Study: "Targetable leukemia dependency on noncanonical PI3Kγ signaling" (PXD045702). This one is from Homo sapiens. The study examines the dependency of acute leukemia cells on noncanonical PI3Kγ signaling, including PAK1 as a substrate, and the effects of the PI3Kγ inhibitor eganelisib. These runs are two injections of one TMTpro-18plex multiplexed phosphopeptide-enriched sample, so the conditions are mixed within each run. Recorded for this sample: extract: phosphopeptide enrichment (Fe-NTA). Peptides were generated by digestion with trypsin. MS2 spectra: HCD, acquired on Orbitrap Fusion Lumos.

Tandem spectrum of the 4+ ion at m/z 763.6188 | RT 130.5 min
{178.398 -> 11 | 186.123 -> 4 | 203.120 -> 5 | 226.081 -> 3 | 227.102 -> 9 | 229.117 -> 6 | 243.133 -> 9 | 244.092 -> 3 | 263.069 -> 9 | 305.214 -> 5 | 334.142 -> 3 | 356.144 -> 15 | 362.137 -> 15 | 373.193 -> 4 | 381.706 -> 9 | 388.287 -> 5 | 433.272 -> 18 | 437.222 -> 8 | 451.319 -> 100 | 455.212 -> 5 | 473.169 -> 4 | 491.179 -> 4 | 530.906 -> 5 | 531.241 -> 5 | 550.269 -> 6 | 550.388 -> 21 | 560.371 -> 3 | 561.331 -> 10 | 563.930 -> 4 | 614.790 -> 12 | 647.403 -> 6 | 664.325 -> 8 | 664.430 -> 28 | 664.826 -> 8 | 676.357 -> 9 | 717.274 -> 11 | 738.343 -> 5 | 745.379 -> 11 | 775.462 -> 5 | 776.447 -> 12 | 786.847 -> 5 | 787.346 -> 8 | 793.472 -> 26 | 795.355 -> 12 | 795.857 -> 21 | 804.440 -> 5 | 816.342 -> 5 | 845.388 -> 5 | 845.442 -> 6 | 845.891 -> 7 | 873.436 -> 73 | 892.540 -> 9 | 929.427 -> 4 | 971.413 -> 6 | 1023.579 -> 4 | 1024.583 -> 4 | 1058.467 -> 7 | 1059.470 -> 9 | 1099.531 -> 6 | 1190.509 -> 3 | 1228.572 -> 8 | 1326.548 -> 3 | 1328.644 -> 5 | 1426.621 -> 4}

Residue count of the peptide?
Its length is 20 residues.

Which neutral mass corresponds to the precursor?
3050.446 Da = 4 × (m/z − 1.00728).

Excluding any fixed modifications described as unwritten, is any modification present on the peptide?
Modified: yes (a TMTpro tag on the N-terminus, phosphorylation on S4, oxidation on M10 and a TMTpro tag on K20).

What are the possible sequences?
[+304.2071]-QQDS[+79.9663]QPEEVM[+15.9949]DVLEMVENVK[+304.2071], confident, 98%

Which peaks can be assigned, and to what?
451.319: y1, 873.436: b5-H3PO4, 664.430: y3, 793.472: y4, 550.388: y2, 433.272: b1, 362.137: internal VM[+15.9949]D, 356.144: internal PEE, 776.447: y4-NH3, 717.274: internal PEEVM[+15.9949]D, 745.379: b4-H3PO4, 561.331: b2, 243.133: internal LE, 227.102: internal PE, 676.357: b3, 892.540: y5, 263.069: internal M[+15.9949]D, 1228.572: b8-H3PO4, 971.413: b5, 1099.531: b7-H3PO4, 647.403: y3-NH3, 229.117: internal EV, 305.214: cleaved tag, 775.462: y4-H2O, 455.212: internal PEEV, 1024.583: y6 iso1, 1023.579: y6, 491.179: internal EVM[+15.9949]D, 244.092: internal QD, 1326.548: b8

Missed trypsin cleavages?
No, none.

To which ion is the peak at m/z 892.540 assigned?
At m/z 892.540: y5, corresponding to the last 5 residues (VENVK), charge 1+.